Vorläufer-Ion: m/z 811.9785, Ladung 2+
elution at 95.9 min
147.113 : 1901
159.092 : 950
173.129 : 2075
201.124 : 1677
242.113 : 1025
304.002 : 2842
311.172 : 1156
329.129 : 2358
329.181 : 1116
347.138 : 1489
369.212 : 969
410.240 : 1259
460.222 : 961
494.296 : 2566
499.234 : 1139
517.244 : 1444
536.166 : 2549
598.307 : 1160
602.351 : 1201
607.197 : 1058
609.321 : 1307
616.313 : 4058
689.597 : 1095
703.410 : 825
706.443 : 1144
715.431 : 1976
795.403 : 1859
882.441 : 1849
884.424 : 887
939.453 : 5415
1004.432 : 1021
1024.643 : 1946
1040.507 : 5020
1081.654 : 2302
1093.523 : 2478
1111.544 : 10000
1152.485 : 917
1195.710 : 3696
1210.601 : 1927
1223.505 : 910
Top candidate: TVAGVNGPLVILDQVK [0.99]
Modifications: none
Chemical formula: C73H127N19O22
Mass error: +1.3 ppm
Explained intensity: 26%
Protein: Vacuolar proton pump subunit B (atp6v1b2, Q8QHA6)
Labelled peaks:
1195.710	y11
1081.654	y10
173.129	a2
715.431	y6
1024.643	y9
147.113	y1
201.124	b2
410.240	b5-H2O
602.351	y5
311.172	b4-H2O
329.181	b4
703.410	y14-NH3++
Apparently also in the isolation window: VSC[Carbamidomethyl]LGVTDDGM[Oxidation]AVATGSWDSFLK (3+), giving b3 347.138, b4 460.222, y4 494.296, b5 517.244, y5 609.321, b6 616.313, y6 795.403, y7 882.441, y8 939.453, b10 1004.432, y9 1040.507, y10 1111.544, y11 1210.601

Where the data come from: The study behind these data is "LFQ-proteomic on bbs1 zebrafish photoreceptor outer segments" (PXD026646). The sample is from Danio rerio. The proteins were cleaved with trypsin. The mass spectrometer used was Q Exactive HF, with HCD as the fragmentation method.